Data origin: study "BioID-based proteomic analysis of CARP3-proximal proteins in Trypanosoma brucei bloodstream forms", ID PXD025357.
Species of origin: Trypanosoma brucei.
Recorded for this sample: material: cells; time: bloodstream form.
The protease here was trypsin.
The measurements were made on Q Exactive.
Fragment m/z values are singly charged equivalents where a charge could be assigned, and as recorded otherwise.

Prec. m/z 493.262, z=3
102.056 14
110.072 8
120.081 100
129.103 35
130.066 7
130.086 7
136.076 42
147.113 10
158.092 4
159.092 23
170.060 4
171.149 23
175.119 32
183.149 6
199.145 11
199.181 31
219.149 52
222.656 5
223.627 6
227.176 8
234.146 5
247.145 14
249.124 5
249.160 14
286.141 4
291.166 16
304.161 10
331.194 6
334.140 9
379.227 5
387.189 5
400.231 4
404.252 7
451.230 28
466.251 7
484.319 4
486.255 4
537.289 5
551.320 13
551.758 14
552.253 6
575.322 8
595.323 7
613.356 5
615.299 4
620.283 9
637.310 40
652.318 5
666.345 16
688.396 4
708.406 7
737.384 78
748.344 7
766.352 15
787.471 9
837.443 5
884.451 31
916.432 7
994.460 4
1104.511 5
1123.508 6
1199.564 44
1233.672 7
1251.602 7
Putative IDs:
* LIKEEVEWFER [near certain]
Intensity explained: 38%
Cleavages seen: 9 of 10
Taxon: Trypanosoma brucei
Peak annotations: imm. E = 102.06 | imm. F = 120.08 | y1-NH3 = 158.09 | imm. W = 159.09 | y1 = 175.12 | a2 = 199.18 | b2 = 227.18 | b4-NH3²⁺ = 234.15 | y2 = 304.16 | KEE internal = 387.19 | y3 = 451.23 | KEEV internal = 486.26 | b5 = 613.36 | y4-NH3 = 620.28 | y4 = 637.31 | y5-H2O = 748.34 | y5 = 766.35 | y7 = 994.46 | y8 = 1123.51 | y9 = 1251.60